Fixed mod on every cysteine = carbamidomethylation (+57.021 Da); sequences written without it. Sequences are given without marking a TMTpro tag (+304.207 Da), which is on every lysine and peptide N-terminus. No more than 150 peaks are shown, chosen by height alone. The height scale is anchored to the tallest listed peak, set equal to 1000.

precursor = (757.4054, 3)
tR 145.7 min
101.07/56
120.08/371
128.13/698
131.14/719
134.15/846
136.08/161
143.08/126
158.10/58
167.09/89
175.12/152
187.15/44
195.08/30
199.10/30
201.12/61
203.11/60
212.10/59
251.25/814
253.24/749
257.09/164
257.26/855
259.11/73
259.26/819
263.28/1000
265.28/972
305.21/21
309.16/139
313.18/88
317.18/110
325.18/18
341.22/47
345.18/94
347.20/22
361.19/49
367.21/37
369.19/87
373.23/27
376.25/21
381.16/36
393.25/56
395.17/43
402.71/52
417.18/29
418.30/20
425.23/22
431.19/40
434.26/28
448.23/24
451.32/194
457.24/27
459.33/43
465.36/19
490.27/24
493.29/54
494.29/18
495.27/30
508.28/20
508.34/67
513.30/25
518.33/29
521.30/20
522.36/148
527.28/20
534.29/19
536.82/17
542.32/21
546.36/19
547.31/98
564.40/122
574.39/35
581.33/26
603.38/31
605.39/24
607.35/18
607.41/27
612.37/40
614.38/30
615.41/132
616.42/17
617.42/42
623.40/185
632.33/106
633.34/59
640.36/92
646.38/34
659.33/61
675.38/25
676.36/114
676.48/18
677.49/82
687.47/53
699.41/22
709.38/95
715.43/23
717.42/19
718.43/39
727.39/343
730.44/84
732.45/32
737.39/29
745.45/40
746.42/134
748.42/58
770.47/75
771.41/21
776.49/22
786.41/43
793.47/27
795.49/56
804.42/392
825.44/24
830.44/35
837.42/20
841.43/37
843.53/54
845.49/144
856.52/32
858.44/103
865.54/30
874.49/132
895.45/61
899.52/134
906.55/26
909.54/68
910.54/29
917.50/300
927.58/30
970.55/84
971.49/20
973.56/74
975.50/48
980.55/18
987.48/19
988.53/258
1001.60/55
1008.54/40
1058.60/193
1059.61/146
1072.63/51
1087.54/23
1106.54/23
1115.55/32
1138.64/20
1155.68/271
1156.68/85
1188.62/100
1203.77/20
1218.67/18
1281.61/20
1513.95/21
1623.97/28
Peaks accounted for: {"120.08": "F immonium", "128.13": "tag reporter", "131.14": "tag reporter", "134.15": "tag reporter", "158.10": "y1-NH3", "175.12": "y1", "305.21": "tag ion", "493.29": "b2", "494.29": "b2+i", "521.30": "y10-NH3^2", "612.37": "a3", "615.41": "y5", "616.42": "y5+i", "640.36": "b3", "709.38": "b4-H2O", "727.39": "b4", "730.44": "y6", "830.44": "a5", "843.53": "y7", "858.44": "b5", "987.48": "b6", "1001.60": "y9", "1058.60": "y10", "1059.61": "y10+i", "1087.54": "a7", "1115.55": "b7", "1138.64": "y11-NH3", "1155.68": "y11", "1156.68": "y11+i"}
Top candidate: STFSMEQPGGTLDLTLIR 99%
Precursor error: -0.2 ppm; Intensity explained: 28%; Backbone bonds with an ion: 12 of 17; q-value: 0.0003; Precursor neutral mass: 2269.194 Da; Peptide ends: one end was not made by the enzyme; Residues the ladder does not order: S1-T2, G10-T11, L14-I17

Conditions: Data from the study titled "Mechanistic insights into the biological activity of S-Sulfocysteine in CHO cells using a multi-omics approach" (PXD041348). The sample derives from Cricetulus griseus. Sample conditions: run type: fraction series; strain: CHO-K1 GS; material: cells; extract: tryptic peptides, high pH reversed-phase fraction; fraction: fraction 3. The protease used was trypsin. The experiment used timsTOF Pro as its mass spectrometer.